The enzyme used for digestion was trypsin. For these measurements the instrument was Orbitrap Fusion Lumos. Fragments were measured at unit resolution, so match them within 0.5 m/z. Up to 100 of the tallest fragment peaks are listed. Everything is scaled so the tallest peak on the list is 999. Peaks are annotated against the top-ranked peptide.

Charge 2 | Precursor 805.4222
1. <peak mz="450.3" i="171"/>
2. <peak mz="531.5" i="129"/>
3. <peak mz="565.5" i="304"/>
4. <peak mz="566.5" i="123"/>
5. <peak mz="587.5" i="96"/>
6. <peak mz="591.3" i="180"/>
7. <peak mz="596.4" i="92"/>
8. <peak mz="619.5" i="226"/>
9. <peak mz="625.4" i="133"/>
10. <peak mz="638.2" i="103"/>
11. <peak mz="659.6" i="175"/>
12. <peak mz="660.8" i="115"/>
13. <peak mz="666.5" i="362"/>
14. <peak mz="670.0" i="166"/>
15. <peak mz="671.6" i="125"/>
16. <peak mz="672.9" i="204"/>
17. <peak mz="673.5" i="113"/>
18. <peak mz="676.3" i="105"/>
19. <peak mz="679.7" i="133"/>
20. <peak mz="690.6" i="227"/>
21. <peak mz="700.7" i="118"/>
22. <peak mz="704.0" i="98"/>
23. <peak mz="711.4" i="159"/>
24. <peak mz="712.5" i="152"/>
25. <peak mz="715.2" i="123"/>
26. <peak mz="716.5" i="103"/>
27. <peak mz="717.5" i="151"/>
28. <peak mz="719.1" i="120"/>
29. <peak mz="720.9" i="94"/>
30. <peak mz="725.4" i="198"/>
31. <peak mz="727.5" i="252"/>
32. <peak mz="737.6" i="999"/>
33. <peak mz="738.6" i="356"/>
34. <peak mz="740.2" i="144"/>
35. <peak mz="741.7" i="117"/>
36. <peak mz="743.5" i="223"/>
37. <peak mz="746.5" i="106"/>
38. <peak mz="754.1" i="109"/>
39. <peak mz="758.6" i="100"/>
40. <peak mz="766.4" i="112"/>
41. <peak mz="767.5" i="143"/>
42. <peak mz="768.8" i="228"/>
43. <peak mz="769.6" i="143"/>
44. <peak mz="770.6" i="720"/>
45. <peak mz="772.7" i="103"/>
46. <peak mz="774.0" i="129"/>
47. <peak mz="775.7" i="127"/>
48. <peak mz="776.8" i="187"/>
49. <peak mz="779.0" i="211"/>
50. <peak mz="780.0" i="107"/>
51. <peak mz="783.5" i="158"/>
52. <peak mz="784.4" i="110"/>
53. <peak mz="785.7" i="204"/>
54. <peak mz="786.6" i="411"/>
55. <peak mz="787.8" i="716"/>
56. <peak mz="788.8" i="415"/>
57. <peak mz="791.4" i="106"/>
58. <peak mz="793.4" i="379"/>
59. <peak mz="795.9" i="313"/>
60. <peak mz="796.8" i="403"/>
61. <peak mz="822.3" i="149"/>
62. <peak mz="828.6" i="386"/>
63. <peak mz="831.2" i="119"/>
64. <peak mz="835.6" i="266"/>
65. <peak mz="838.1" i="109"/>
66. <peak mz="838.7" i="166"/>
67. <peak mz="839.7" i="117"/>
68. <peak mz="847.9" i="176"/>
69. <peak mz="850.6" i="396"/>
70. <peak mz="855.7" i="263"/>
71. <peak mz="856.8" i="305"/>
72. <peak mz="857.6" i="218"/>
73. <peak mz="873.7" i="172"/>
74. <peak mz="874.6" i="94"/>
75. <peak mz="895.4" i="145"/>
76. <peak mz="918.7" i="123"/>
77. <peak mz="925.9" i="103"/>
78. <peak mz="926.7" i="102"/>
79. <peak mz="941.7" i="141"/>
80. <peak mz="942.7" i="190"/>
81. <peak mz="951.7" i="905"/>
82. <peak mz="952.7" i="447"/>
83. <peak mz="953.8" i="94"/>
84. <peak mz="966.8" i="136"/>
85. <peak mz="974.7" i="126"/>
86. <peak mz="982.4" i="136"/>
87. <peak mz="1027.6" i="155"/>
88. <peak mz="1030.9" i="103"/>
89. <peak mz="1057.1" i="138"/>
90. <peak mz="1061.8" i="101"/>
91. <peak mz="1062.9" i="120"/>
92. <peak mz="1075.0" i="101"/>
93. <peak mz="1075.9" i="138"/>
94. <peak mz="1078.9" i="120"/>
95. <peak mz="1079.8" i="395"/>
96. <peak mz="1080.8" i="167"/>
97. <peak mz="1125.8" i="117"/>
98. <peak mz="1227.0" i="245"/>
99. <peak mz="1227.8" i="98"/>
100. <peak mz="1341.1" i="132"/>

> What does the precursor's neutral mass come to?
The m/z less the proton mass (1.00728), all multiplied by 2, is 1608.830 Da.

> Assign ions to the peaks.
- 450.3: y3 +FQR
- 565.5: y4 +D
- 666.5: y5 +T
- 737.6: y6 +A
- 850.6: y7 +I
- 951.7: y8 +T
- 1079.8: y9 +Q
- 531.5: b5
- 659.6: b6 +Q
- 873.7: b8 +TI
- 796.8: precursor-H2O^2+
- 566.5: y4 isotope
- 738.6: y6 isotope
- 874.6: b8 isotope
- 952.7: y8 isotope
- 1080.8: y9 isotope

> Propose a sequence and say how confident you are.
LGVNFQTIATDFQR (confidence 0.99)

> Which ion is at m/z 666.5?
The peak at m/z 666.5 comes from y5, that is, the last 5 residues (TDFQR), charge 1+.

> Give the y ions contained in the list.
y3, y4, y5, y6, y7, y8 and y9.

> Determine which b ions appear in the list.
b5, b6 and b8.

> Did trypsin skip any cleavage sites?
None were missed.